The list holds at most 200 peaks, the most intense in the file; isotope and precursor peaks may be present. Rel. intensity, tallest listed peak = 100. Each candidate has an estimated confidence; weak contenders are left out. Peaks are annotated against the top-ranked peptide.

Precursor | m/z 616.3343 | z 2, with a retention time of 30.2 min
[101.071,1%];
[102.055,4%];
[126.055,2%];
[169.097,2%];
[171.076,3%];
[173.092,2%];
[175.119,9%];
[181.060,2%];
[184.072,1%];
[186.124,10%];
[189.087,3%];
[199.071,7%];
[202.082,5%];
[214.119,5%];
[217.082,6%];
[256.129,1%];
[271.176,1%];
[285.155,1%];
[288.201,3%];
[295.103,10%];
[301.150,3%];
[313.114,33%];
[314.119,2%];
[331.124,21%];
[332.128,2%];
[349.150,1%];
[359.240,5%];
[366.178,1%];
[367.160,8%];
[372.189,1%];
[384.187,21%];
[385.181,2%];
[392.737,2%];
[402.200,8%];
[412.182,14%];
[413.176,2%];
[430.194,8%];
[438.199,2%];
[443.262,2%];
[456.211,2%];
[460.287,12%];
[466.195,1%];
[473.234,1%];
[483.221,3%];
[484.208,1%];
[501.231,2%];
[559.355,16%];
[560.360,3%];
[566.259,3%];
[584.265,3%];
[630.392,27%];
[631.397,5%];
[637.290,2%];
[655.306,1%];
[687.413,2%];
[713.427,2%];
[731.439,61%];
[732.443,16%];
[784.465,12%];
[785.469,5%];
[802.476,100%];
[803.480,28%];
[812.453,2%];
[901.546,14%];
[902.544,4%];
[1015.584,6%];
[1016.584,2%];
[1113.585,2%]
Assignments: 175.119 = y1, 288.201 = y2, 359.240 = y3, 460.287 = y4, 559.355 = y5, 630.392 = y6, 731.439 = y7, 802.476 = y8, 901.546 = y9, 1015.584 = y10, 217.082 = b2, 331.124 = b3, 430.194 = b4, 501.231 = b5, 271.176 = y2-NH3, 443.262 = y4-NH3, 713.427 = y7-H2O, 784.465 = y8-H2O, 392.737 = y8-H2O++, 199.071 = b2-H2O, 313.114 = b3-H2O, 412.182 = b4-H2O, 483.221 = b5-H2O, 484.208 = b5-NH3, 584.265 = b6-H2O, 655.306 = b7-H2O, 102.055 = a1, 189.087 = a2, 402.200 = a4, 473.234 = a5, 173.092 = int. AT, 184.072 = int. SN-H2O, 186.124 = int. NV-CO, 202.082 = int. SN, 214.119 = int. NV, 285.155 = int. NVA, 301.150 = int. SNV, 372.189 = int. SNVA, 314.119 = b3-H2O M+1, 332.128 = b3 M+1, 560.360 = y5 M+1, 631.397 = y6 M+1, 732.443 = y7 M+1, 785.469 = y8-H2O M+1, 803.480 = y8 M+1, 902.544 = y9 M+1, 1016.584 = y10 M+1
Sequence: ESNVATAVTALR, 0.99
PTMs: none
Formula: C51H90N16O19
Theoretical neutral mass: 1230.6568 Da
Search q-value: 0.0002
Protein: 60S ribosomal protein L10, putative (BN1205_082480, B9PTX0)
Residues: 142-153
Species: Toxoplasma gondii
Order not fixed by the main ion series: E1-S2

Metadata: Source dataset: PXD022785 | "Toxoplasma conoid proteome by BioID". The sample material stems from Toxoplasma gondii RH. Experimental condition: strain: RH Δku80 TATi; material: tachyzoites; treatment: biotin; dose: 150 µM; time: 24 h; medium: ED1 medium in human foreskin fibroblasts; extract: streptavidin pulldown. Digestion enzyme: trypsin. The experiment used Q Exactive as its mass spectrometer.